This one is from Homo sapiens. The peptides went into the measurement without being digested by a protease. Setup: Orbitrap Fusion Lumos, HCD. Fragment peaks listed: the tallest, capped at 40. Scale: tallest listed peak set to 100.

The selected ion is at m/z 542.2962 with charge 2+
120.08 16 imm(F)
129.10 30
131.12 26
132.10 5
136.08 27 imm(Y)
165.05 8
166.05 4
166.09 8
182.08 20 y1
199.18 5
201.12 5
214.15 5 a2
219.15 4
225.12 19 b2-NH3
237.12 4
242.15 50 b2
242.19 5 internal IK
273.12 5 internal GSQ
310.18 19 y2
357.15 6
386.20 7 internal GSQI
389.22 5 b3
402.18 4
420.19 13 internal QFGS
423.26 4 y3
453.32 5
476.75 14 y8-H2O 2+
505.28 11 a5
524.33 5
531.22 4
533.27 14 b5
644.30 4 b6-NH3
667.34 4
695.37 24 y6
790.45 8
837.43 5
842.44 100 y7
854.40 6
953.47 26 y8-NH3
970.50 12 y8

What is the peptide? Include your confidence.
IQFGSQIKY
P(correct): 99%